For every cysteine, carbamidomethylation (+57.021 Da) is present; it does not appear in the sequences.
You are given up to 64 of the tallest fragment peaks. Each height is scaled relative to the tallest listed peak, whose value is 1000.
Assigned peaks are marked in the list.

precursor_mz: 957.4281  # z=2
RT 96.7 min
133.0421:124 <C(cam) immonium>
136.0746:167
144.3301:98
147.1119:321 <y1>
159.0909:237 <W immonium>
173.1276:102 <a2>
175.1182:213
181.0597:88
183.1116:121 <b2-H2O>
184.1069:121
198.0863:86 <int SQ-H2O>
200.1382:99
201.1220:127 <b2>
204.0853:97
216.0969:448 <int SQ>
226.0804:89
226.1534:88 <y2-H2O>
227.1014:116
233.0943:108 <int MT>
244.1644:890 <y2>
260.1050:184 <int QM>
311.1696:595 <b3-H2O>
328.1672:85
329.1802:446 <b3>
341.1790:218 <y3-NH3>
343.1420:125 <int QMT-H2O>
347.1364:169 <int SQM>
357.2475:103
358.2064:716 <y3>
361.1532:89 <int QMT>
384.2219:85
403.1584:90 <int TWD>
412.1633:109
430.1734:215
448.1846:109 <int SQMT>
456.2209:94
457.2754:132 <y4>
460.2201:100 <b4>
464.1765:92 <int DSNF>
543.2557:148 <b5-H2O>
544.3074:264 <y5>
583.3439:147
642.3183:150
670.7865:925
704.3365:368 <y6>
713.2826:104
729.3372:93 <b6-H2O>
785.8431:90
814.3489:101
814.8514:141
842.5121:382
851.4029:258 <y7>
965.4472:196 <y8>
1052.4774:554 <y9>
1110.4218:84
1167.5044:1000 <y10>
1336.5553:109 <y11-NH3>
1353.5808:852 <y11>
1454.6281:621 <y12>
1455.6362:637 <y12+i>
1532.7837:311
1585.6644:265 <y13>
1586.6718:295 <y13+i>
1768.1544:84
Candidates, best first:
1. ISQMTWDSNFCSVNPK (confidence 0.99)
Modifications: only the fixed ones; Formula: C82H124N22O27S2; Error: -1.6 ppm; Share of listed intensity explained: 73%; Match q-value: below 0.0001; Observed mass: 1912.842 Da; Residues the ladder does not order: I1-S2

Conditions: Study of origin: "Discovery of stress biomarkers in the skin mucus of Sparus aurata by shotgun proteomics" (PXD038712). This sample is of Sparus aurata origin. Recorded for this sample: material: skin mucus; treatment: hypoxia. Proteolysis was carried out with trypsin. Measurements were performed with Q Exactive as the instrument.